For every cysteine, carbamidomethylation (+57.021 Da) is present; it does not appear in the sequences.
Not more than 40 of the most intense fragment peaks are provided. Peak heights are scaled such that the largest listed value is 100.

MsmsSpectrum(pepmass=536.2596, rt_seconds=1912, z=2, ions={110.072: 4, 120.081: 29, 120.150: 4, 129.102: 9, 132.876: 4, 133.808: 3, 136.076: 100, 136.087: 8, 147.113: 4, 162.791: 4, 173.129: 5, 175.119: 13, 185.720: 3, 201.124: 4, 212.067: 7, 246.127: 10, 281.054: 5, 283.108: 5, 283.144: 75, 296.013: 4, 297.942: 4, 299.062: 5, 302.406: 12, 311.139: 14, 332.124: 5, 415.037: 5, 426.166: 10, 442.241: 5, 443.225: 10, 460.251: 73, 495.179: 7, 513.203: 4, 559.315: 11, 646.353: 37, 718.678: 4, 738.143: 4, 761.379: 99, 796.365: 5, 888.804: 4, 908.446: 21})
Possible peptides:
1) YFDSVPTSR: almost certain, 99%
PTMs: none | Calculated monoisotopic mass: 1070.5033 Da | Mass error: +1.3 ppm | Matched intensity: 78% | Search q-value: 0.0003 | Measured neutral mass: 1070.505 Da | Order not fixed by the main ion series: P6-S8
Ion assignments: {"175.119": "y1", "460.251": "y4", "559.315": "y5", "646.353": "y6", "761.379": "y7", "908.446": "y8", "311.139": "b2", "426.166": "b3", "513.203": "b4", "442.241": "y4-H2O", "443.225": "y4-NH3", "283.144": "a2", "120.081": "Imm-F", "136.076": "Imm-Y"}

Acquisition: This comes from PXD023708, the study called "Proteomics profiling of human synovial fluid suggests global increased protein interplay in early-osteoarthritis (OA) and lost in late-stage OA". The sample was obtained from Homo sapiens. Recorded for this sample: material: synovial fluid; clinical group: knee osteoarthritis. Protease for the digest: trypsin. Mass spectrometer Q Exactive HF-X, fragmentation HCD.